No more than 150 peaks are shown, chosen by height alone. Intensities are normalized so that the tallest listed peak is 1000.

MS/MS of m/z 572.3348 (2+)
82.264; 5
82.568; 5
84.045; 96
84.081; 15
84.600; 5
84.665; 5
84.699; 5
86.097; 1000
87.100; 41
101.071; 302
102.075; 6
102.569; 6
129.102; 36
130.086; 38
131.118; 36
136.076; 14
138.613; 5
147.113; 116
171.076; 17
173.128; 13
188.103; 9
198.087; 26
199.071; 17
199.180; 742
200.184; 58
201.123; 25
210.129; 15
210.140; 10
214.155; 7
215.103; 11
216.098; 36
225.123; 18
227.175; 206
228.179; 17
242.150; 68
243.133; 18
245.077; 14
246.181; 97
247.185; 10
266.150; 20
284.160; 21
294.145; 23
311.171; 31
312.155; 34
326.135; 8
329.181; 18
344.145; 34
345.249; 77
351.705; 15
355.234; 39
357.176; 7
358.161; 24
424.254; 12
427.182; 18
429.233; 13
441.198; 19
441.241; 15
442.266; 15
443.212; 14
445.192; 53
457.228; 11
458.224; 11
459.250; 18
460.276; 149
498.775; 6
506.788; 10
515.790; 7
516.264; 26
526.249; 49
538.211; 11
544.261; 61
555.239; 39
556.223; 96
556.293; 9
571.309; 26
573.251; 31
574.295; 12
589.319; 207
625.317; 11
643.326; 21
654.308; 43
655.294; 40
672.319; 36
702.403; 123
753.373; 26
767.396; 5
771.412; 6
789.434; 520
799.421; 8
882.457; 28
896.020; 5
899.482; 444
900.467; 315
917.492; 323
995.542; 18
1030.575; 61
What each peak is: 147.113 = y1 +K | 246.181 = y2 +V | 345.249 = y3 +V | 460.276 = y4 +D | 589.319 = y5 +E | 702.403 = y6 +I | 351.705 = y6++ | 789.434 = y7 +S | 917.492 = y8 +Q | 459.250 = y8++ | 1030.575 = y9 +L | 515.790 = y9++ | 227.175 = b2 +LL | 355.234 = b3 +Q | 442.266 = b4 +S | 799.421 = b7 +IED | 129.102 = y1-H2O | 130.086 = y1-NH3 | 899.482 = y8-H2O | 900.467 = y8-NH3 | 506.788 = y9-H2O++ | 424.254 = b4-H2O | 199.180 = a2 | 173.128 = int SI-CO | 188.103 = int QS-CO | 198.087 = int QS-H2O | 201.123 = int SI | 214.155 = int LQ-CO | 215.103 = int DV | 216.098 = int QS | 225.123 = int IE-H2O | 242.150 = int LQ | 243.133 = int IE | 245.077 = int ED | 311.171 = int LQS-H2O | 326.135 = int EDV-H2O | 329.181 = int LQS | 344.145 = int EDV | 358.161 = int IED | 443.212 = int EDVV | 445.192 = int SIED | 457.228 = int IEDV | 458.224 = int QSIE | 84.045 = imm E-H2O | 84.081 = imm K-NH3 | 86.097 = imm L/I | 101.071 = imm Q | 87.100 = imm L/I iso1 | 102.075 = imm Q iso1 | 200.184 = a2 iso1 | 228.179 = b2 iso1 | 247.185 = y2 iso1
Candidate sequences:
* LLQSIEDVVK | confident
Mods: none
Chemical formula: C51H90N12O17
Theoretical neutral mass: 1142.6547 Da
Mass error: +0.3 ppm
Bonds covered: 9 of 9
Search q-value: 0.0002
Taxon: Candidatus Nitrosocaldus
Neutral mass: 1142.655 Da
Order not shown by the fragments: none

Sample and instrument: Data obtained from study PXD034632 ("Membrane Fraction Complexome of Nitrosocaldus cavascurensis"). The biological source of the sample is Candidatus Nitrosocaldus cavascurensis. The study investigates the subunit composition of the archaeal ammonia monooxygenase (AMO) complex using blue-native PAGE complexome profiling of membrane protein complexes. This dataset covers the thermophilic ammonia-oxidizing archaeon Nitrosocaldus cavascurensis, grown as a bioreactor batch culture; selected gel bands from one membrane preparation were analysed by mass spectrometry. Sample details: material: cell membrane fraction; medium: freshwater medium with 1 mM ammonium chloride and 1 mM pyruvate; setting: bioreactor batch culture at 68 °C, pH 7.0; extract: n-dodecyl-beta-D-maltoside solubilized membrane proteins, blue-native PAGE gel bands. Protein digestion was performed with trypsin. Note that the instrument was Q Exactive HF. Note that fragments of known charge are reported as if singly charged.